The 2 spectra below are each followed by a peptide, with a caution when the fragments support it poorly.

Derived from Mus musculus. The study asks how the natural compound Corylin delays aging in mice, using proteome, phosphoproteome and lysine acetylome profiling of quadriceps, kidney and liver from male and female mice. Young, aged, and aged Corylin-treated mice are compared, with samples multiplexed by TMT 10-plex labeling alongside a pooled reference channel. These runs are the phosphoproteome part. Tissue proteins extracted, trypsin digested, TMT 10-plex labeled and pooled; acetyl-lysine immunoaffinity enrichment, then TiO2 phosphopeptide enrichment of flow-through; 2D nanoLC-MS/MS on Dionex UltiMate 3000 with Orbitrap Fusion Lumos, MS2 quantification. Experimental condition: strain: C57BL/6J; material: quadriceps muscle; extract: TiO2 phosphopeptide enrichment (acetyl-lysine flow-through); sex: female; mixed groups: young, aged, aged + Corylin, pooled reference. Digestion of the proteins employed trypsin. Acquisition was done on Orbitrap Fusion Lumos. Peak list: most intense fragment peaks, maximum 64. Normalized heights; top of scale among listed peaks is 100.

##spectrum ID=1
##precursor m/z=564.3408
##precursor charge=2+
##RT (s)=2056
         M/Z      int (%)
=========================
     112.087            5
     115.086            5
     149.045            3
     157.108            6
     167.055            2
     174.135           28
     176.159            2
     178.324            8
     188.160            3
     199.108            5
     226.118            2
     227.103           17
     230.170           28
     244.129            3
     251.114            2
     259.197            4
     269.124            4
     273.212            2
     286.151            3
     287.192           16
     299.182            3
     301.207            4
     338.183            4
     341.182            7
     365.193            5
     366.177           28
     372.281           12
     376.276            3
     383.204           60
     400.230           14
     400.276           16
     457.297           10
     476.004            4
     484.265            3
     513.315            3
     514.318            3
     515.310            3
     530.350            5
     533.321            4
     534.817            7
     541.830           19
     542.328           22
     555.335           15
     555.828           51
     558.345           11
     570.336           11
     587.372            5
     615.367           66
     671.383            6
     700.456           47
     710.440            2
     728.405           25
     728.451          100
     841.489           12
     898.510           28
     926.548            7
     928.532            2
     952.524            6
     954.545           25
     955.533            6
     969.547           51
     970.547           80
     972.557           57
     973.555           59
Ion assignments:
mz,ion
400.230,y3
513.315,y4
570.336,y5
301.207,b1
558.345,b4
615.367,b5
728.451,b6
157.108,y1-H2O
286.151,y2-NH3
383.204,y3-NH3
710.440,b6-H2O
273.212,a1
530.350,a4
587.372,a5
700.456,a6
555.335,precursor-H2O 2+
555.828,precursor-NH3 2+
226.118,SVG-H2O internal
244.129,SVG internal
112.087,Imm-R-NH3
230.170,cleaved tag
Peptide: (+229.16)-AASVGLPQR
Reliability: 75%
Precursor neutral mass: 1126.667 Da

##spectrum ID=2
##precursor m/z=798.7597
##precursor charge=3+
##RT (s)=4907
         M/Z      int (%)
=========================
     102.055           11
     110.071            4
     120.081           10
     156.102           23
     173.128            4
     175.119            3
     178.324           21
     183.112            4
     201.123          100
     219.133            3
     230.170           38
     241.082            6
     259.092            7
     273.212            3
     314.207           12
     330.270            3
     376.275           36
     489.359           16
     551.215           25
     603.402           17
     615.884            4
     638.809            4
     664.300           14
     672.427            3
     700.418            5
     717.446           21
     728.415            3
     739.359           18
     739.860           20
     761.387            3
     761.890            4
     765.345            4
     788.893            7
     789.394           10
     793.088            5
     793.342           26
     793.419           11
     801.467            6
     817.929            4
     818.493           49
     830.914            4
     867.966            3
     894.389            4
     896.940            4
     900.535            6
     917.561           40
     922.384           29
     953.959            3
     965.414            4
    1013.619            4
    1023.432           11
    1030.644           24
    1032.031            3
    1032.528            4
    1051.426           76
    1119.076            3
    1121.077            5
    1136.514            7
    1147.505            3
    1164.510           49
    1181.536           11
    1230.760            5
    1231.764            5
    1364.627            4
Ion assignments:
mz,ion
376.275,y1
489.359,y2
603.402,y3
717.446,y4
818.493,y5
917.561,y6
1030.644,y7
1230.760,y8
615.884,y8 2+
672.427,y9 2+
801.467,y11 2+
551.215,b3
664.300,b4
793.342,b5
922.384,b6
1051.426,b7
1164.510,b8
1364.627,b9
739.359,b10 2+
788.893,b11 2+
700.418,y4-NH3
900.535,y6-NH3
1013.619,y7-NH3
765.345,a5
894.389,a6
1023.432,a7
1136.514,a8
793.088,precursor-NH3 3+
173.128,VT-CO internal
183.112,VT-H2O internal
201.123,VT internal
241.082,EE-H2O internal
259.092,EE internal
314.207,LK(+72.02) internal
102.055,Imm-E
230.170,cleaved tag
739.860,b10 2+ iso1
789.394,b11 2+ iso1
793.419,precursor-NH3 3+ iso1
1231.764,y8 iso1
Peptide: (+229.16)-C(+45.99)GDLEEELK(+72.02)IVTNNLK(+229.16)
Reliability: 75%
Precursor neutral mass: 2393.257 Da